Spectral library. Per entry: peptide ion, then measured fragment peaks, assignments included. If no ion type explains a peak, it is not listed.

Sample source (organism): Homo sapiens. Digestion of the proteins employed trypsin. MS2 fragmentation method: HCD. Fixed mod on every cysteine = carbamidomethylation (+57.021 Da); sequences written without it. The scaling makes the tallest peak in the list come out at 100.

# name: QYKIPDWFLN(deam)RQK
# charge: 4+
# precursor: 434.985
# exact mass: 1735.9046
pico 120.081 intens. 82 (Imm-F)
pico 129.103 intens. 100 (y1-H2O+)
pico 130.086 intens. 12 (y1-NH3+)
pico 136.076 intens. 42 (Imm-Y)
pico 147.113 intens. 27 (y1+)
pico 159.092 intens. 90 (Imm-W)
pico 213.087 intens. 36 (int PD)
pico 216.140 intens. 10 (y3++)
pico 274.118 intens. 22 (b2-H2O+)
pico 302.113 intens. 14 (int DW)
pico 330.196 intens. 18 (y5++)
pico 399.167 intens. 11 (int PDW)
pico 403.197 intens. 14 (b3-NH3+)
pico 403.730 intens. 20 (y6++)
pico 430.483 intens. 13 (precursor-H2O++++)
pico 496.770 intens. 17 (y7++)
pico 516.282 intens. 58 (b4-NH3+)
pico 528.291 intens. 11 (y4-H2O+)
pico 546.301 intens. 91 (y4+)
pico 602.808 intens. 14 (y9++)
pico 659.385 intens. 55 (y5+)
pico 728.361 intens. 12 (b6-NH3+)
pico 806.454 intens. 29 (y6+)
Reliability: 85%
Next best: QYKIPDWFLNRQ(deam)K (confidence 15%)

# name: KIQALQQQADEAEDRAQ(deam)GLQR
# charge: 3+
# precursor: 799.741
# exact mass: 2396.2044
pico 175.119 intens. 33 (y1+)
pico 200.103 intens. 11 (int QA)
pico 242.150 intens. 13 (int IQ)
pico 242.186 intens. 11 (b2+)
pico 313.187 intens. 28 (int IQA)
pico 352.234 intens. 9 (b3-H2O+)
pico 370.243 intens. 11 (b3+)
pico 415.235 intens. 30 (y7++)
pico 424.255 intens. 10 (b4-NH3+)
pico 441.281 intens. 13 (b4+)
pico 472.748 intens. 9 (y8++)
pico 473.282 intens. 18 (y4+)
pico 526.369 intens. 8 (a5+)
pico 554.365 intens. 14 (b5+)
pico 572.790 intens. 15 (y10++)
pico 637.310 intens. 37 (y11++)
pico 673.361 intens. 8 (y6+)
pico 694.824 intens. 11 (y12++)
pico 730.341 intens. 19 (y13++)
pico 785.860 intens. 9 (y14-NH3++)
pico 794.067 intens. 13 (precursor-NH3+++)
pico 829.464 intens. 12 (y7+)
pico 849.887 intens. 24 (y15-NH3++)
pico 858.401 intens. 44 (y15++)
pico 913.421 intens. 18 (y16-H2O++)
pico 913.917 intens. 29 (y16-NH3++)
pico 922.429 intens. 64 (y16++)
pico 978.971 intens. 68 (y17++)
pico 1005.982 intens. 8 (y18-NH3++)
pico 1014.490 intens. 100 (y18++)
pico 1069.511 intens. 17 (y19-H2O++)
pico 1070.008 intens. 47 (y19-NH3++)
pico 1078.519 intens. 79 (y19++)
pico 1135.060 intens. 39 (y20++)
Reliability: 95%

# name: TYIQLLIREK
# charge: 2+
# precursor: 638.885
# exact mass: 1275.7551
pico 101.071 intens. 7 (Imm-Q)
pico 102.055 intens. 2 (Imm-E)
pico 129.102 intens. 9 (y1-H2O+)
pico 130.086 intens. 5 (y1-NH3+)
pico 136.076 intens. 13 (Imm-Y)
pico 147.113 intens. 11 (y1+)
pico 214.156 intens. 4 (int IQ-CO)
pico 237.124 intens. 100 (a2+)
pico 242.150 intens. 17 (int IQ)
pico 265.118 intens. 71 (b2+)
pico 276.159 intens. 2 (y2+)
pico 378.203 intens. 13 (b3+)
pico 432.255 intens. 8 (y3+)
pico 506.263 intens. 6 (b4+)
pico 506.828 intens. 7 (y8++)
pico 545.341 intens. 17 (y4+)
pico 641.403 intens. 2 (y5-NH3+)
pico 658.426 intens. 27 (y5+)
pico 771.509 intens. 46 (y6+)
pico 882.546 intens. 9 (y7-NH3+)
pico 899.568 intens. 58 (y7+)
pico 1012.653 intens. 39 (y8+)
Reliability: 99%